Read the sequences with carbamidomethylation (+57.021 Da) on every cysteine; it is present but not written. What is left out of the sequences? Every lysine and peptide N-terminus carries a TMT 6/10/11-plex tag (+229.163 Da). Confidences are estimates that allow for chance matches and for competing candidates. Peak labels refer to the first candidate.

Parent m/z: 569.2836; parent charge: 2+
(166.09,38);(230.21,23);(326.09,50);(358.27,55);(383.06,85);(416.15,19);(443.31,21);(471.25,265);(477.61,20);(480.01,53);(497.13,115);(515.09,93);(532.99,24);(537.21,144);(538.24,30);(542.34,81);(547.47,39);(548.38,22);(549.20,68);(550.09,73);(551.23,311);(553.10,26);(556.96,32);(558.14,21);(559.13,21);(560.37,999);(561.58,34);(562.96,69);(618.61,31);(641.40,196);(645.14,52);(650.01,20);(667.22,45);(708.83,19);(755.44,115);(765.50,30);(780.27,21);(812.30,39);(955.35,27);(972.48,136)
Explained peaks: y1 (166.09), y2 (326.09), y3 (383.06), y4 (497.13), y6 (667.22), y7 (780.27), b1 (358.27), b2 (471.25), b4 (641.40), b5 (755.44), b7 (972.48), y4-17 (480.01), y5-17 (551.23), a2 (443.31), a3 (542.34), precursor-18^2 (560.37)
Possible sequences:
1) QLVANGCM[Oxidation]: near certain, 99%
Modified residues: oxidation on M8 | Molecular formula: C43[13C]4H81N12[15N]O15S2 | Theoretical neutral mass: 1136.5521 Da | Error: +0.5 ppm | Matched intensity: 73% | Cleavages seen: 6 of 7 | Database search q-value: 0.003 | Precursor neutral mass: 1136.553 Da | Termini: one end was not made by the enzyme | Stretches of unproven order: V3-A4

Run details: Sample origin: Paratrimastix pyriformis. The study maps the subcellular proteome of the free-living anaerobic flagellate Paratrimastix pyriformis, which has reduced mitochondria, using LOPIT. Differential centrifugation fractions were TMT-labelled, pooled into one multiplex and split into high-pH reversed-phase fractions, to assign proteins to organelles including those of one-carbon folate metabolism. Conditions of this sample: material: cells; tmt channels: differential centrifugation subcellular fractions (LOPIT). The digesting enzyme was trypsin. Which instrument and fragmentation? Orbitrap Fusion and CID. Fragment m/z values are accurate only to about 0.5.